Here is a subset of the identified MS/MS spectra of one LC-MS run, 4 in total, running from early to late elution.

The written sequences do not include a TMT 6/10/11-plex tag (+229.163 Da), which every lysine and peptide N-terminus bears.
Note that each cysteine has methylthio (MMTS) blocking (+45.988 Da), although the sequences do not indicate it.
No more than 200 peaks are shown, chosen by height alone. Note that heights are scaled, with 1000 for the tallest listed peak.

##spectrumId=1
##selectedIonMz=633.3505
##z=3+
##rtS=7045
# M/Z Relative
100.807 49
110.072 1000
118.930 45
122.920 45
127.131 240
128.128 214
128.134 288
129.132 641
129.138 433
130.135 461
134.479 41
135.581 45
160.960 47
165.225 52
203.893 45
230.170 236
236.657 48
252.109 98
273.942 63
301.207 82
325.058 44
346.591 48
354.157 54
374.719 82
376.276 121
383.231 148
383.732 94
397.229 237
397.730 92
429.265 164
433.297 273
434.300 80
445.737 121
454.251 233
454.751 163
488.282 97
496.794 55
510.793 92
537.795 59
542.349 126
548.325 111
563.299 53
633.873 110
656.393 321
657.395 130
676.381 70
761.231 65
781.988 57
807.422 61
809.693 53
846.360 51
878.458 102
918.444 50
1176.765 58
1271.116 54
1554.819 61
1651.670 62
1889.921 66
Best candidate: AQINHNIAMQN(deam)GK
Confidence: confident, 99%
Other possibilities: none found
Molecular formula: C75[13C]8H138N22[15N]2O24S | Matched intensity: 77% | Protein: Myozenin 2 (MYOZ2, G1SW85) | Protein's organism: Oryctolagus cuniculus
Assignments: imm H 110.072, reporter ion 127.131, reporter ion 128.128, reporter ion 128.134, reporter ion 129.132, reporter ion 129.138, reporter ion 130.135, tag ion 230.170, int(NH) 252.109, b1 301.207, y1 376.276, b5++ 397.229, b5++ isotope 397.730, b2 429.265, y2 433.297, y2 isotope 434.300, b6-NH3++ 445.737, b6++ 454.251, b6++ isotope 454.751, b7++ 510.793, b8-NH3++ 537.795, b3 542.349, y3 548.325, b4 656.393, b4 isotope 657.395, y4 676.381, y5 807.422, y6 878.458

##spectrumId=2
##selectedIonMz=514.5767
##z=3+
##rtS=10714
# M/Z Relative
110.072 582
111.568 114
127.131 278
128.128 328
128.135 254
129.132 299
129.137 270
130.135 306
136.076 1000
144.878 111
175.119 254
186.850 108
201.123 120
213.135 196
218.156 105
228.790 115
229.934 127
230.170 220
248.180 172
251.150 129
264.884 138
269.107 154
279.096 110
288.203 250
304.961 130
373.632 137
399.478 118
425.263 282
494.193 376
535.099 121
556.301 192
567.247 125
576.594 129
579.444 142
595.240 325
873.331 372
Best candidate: CDTYDIMHLR
Confidence: confident, 99%
Other possibilities: none found
Molecular formula: C62[13C]4H105N16[15N]O19S3 | Matched intensity: 77% | Protein: NADH dehydrogenase [ubiquinone] 1 alpha subcomplex subunit 9, mitochondrial (NDUFA9, G1TM60) | Protein's organism: Oryctolagus cuniculus
Assignments: imm H 110.072, reporter ion 127.131, reporter ion 128.128, reporter ion 128.135, reporter ion 129.132, reporter ion 129.137, reporter ion 130.135, imm Y 136.076, y1 175.119, y3++ 213.135, tag ion 230.170, int(HL) 251.150, int(MH) 269.107, int(YD) 279.096, y2 288.203, y3 425.263, b2 494.193, y4 556.301, a3 567.247, b3 595.240, b5 873.331

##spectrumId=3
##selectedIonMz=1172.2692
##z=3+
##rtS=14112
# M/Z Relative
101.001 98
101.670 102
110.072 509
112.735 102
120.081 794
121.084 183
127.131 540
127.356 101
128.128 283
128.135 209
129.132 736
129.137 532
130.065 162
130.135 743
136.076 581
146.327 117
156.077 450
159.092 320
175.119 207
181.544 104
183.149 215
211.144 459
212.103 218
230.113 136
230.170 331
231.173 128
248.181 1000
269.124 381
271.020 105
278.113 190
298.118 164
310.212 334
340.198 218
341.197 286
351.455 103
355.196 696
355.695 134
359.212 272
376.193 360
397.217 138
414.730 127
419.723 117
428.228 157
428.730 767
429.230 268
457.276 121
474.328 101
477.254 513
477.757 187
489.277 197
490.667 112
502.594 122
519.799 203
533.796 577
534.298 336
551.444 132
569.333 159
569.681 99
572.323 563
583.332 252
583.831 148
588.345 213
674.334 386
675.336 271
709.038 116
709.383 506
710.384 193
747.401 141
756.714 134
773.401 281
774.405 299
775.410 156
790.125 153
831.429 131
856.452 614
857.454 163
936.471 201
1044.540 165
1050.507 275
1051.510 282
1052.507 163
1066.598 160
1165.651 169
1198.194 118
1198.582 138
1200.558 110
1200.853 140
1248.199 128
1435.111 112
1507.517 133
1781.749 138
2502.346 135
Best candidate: LNDHFPLVIWQTGSGTQTNMNVNEVISNR as its M+1 isotope
Confidence: probable, 90%
Other possibilities: none found
Molecular formula: C150[13C]4H242N43[15N]O48S | Matched intensity: 60%
Assignments: imm H 110.072, imm F 120.081, imm F isotope 121.084, reporter ion 127.131, reporter ion 128.128, reporter ion 128.135, reporter ion 129.132, reporter ion 129.137, reporter ion 130.135, imm W 159.092, y1 175.119, int(PL-CO) 183.149, int(PL) 211.144, int(QT-H2O) 212.103, int(QT) 230.113, tag ion 230.170, tag ion isotope 231.173, int(PLV) 310.212, b4++ 355.196, b4++ isotope 355.695, y3 376.193, b5-H2O++ 419.723, int(IWQ) 428.228, b5++ 428.730, b5++ isotope 429.230, b6++ 477.254, b6++ isotope 477.757, y4 489.277, b7++ 533.796, b7++ isotope 534.298, b3 572.323, b8++ 583.332, b8++ isotope 583.831, y5 588.345, b4 709.383, b4 isotope 710.384, y7 831.429, b5 856.452, b5 isotope 857.454, b6-NH3 936.471, y9 1044.540, b7 1066.598, b8 1165.651

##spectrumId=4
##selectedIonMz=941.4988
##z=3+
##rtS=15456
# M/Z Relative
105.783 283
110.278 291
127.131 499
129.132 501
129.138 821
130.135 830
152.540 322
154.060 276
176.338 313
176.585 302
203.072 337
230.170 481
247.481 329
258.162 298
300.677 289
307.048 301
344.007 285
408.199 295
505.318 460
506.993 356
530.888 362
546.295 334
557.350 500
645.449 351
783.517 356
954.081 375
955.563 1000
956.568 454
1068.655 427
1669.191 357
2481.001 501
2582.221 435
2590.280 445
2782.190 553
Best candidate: VVELLGDIVQNCSLEDSQVEK as its M+1 isotope
Confidence: probable, 90%
Other possibilities: none found
Molecular formula: C115[13C]8H207N27[15N]2O41S2 | Matched intensity: 44% | Protein: Cytochrome b-c1 complex subunit 1, mitochondrial (UQCRC1, A0A5F9DIE5) | Protein's organism: Oryctolagus cuniculus
Assignments: reporter ion 127.131, reporter ion 129.132, reporter ion 129.138, reporter ion 130.135, tag ion 230.170, y2 505.318, b3 557.350, b5 783.517, b7 955.563, b7 isotope 956.568, b8 1068.655

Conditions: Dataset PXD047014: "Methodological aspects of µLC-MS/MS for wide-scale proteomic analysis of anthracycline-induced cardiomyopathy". The sample was obtained from Oryctolagus cuniculus. Conditions of this sample: strain: New Zealand White; material: left ventricular myocardium; tmt channels: daunorubicin-treated and saline control, 3 animals each. The peptides come from proteins digested with trypsin. Fragment spectra were generated by HCD and measured on Q Exactive.